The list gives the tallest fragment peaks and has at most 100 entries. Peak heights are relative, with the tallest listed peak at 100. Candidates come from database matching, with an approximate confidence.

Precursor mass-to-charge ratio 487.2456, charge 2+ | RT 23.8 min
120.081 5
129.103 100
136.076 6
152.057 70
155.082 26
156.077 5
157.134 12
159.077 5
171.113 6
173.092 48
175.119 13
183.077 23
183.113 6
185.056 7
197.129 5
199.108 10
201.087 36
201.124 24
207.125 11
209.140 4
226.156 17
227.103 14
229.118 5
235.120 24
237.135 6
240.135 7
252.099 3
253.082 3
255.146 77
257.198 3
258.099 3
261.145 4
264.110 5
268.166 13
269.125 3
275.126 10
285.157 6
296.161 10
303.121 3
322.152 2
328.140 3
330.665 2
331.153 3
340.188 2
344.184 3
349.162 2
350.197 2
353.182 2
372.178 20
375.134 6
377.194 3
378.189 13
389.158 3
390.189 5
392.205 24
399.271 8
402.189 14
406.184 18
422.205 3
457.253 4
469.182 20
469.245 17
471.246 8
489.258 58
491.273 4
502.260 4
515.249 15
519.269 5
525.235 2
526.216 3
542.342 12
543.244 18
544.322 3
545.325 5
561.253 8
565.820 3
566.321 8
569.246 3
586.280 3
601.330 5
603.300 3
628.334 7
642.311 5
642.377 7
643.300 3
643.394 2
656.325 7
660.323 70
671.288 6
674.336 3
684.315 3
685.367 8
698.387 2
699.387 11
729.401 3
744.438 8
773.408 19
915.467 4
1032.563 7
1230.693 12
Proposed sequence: EAIGNPHHV 99%
Modifications: none
Chemical formula: C42H64N14O13
Matched intensity: 38%
From protein: Unhealthy ribosome biogenesis protein 2 homolog (URB2, Q14146)
Protein positions: 1335-1343
Species: Homo sapiens
Measured neutral mass: 972.477 Da
Order not fixed by the main ion series: E1-A2, H8-V9
Annotation: y2 255.146 | y3 392.205 | y4 489.258 | y5 603.300 | y6 660.323 | y6(2+) 330.665 | y7 773.408 | b2 201.087 | y2-H2O 237.135 | y4-H2O 471.246 | y5-NH3 586.280 | y6-NH3 643.300 | y6-NH3(2+) 322.152 | b2-H2O 183.077 | b3-H2O 296.161 | b4-H2O 353.182 | a2 173.092 | int. GNP 269.125 | int. IGN 285.157 | int. NPH 349.162 | int. PHH 372.178 | int. GNPH 406.184

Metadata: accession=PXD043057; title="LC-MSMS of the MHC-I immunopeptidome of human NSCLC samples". Organism(s): Homo sapiens. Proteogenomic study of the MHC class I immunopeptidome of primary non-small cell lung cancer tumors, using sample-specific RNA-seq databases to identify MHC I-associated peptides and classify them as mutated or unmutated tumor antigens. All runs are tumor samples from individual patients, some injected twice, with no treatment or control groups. Enzyme: none (no digestion step). For these measurements the instrument was orbitrap.